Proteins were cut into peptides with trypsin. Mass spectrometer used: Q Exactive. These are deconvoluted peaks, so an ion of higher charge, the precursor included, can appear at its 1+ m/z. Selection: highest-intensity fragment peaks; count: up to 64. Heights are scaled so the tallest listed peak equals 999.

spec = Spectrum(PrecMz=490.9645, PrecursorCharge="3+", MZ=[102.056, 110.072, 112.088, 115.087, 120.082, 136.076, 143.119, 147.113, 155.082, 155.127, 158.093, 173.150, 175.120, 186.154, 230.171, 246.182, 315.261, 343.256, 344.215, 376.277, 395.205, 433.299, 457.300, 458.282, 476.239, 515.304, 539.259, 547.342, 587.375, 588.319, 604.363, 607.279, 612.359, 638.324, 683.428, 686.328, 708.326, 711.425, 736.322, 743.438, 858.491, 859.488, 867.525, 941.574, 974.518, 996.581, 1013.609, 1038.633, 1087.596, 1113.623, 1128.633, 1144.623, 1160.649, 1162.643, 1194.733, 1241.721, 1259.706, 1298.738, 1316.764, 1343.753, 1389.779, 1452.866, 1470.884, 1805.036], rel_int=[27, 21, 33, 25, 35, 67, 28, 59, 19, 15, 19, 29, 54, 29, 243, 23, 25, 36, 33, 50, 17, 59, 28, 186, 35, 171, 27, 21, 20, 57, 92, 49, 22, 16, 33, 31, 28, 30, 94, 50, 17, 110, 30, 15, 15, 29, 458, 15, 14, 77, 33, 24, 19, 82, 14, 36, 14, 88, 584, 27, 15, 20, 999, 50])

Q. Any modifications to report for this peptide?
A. Yes; a TMT 6/10/11-plex tag on the N-terminus and a TMT 6/10/11-plex tag on K10.

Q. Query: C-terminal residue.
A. Lysine, K.

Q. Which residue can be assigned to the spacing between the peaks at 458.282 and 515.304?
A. It works out to 57.022, which fits glycine (G) (residue mass 57.021).

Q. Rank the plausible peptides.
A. [+229.1629]-LDGPVRGNGK[+229.1629] (high, 99%)

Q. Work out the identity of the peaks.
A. 112.088 (imm. R-NH3); 230.171 (tag ion); 315.261 (a(1)); 343.256 (b(1)); 376.277 (y(1)); 433.299 (y(2)); 458.282 (b(2)); 515.304 (b(3)); 547.342 (y(3)); 604.363 (y(4)); 612.359 (b(4)); 683.428 (a(5)); 711.425 (b(5)); 743.438 (y(5)-NH3); 867.525 (b(6)); 996.581 (y(8)-NH3); 1013.609 (y(8)); 1128.633 (y(9)); 1470.884 (parent)

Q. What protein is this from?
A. Pyruvate dehydrogenase E1 component (pdhA, Q59097), residues 271 to 280; it is shared, with other genes numbering 1.

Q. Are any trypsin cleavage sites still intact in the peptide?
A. It contains 1, located after R6.

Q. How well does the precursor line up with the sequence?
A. The theoretical m/z is 490.9646, which gives an error of -0.2 ppm.

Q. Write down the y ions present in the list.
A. y1, y2, y3, y4, y8 and y9.